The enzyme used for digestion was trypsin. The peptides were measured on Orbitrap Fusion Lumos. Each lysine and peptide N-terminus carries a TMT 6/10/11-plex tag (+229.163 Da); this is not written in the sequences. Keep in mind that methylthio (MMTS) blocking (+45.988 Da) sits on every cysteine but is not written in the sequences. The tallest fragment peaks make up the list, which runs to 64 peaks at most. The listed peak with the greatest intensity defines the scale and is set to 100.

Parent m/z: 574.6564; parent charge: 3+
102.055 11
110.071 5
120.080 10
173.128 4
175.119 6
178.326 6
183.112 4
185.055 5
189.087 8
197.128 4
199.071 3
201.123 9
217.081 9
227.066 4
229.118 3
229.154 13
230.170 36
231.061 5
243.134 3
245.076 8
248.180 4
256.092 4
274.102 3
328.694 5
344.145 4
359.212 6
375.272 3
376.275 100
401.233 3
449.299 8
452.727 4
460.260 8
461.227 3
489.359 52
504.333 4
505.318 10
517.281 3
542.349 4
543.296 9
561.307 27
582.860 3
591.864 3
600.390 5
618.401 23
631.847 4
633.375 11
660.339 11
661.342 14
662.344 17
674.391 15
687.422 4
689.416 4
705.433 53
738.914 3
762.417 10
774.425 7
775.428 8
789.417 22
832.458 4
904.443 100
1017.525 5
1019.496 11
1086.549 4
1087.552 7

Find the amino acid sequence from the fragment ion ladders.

Given a precursor m/z of 574.6564 and a charge of 3+, the neutral mass equals 1720.947 Da.

Beginning at water plus a proton (19.018), read the y ions from the C-terminus:
y1 376.275: +357.257 = K(+229.16)
y2 489.359: +113.084 = L/I
y3 618.401: +129.042 = maybe E
y4 705.433: +87.032 = S
Taking the last y ion from MH+ leaves 1016.52 = unidentified residues

Starting from a proton (1.007), the b series reads from the N-terminus:
b1 359.212: +358.205 = E with the terminal +229.16
b2 460.260: +101.048 = T
b3 561.307: +101.047 = T
b4 674.391: +113.084 = L/I
b5 789.417: +115.026 = D
b6 904.443: +115.026 = D
b7 1017.525: +113.082 = L/I

Result: ETTLDDLS[gap 129.042]LK, incomplete where a mass is shown. Each L may be isoleucine.

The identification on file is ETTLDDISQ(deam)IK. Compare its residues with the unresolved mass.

129.042 = Q(deam) (calculated 129.043)
Calculated mass 1720.950 Da; observed 1720.947 Da.

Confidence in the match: near certain
Annotated peaks: E immonium 102.055; internal IS-CO 173.128; internal IS-H2O 183.112; internal SQ(deam)-CO 189.087; internal SQ(deam)-H2O 199.071; internal IS 201.123; internal SQ(deam) 217.081; internal LD 229.118; cleaved tag 230.170; internal DD 231.061; internal Q(deam)I 243.134; internal LDD 344.145; b1 359.212; y1 376.275; b2 460.260; y2 489.359; b3-H2O 543.296; b3 561.307; y3-H2O 600.390; y3 618.401; b4 674.391; y4-H2O 687.422; y4 705.433; b5 789.417; b6 904.443; b7 1017.525; b8-H2O 1086.549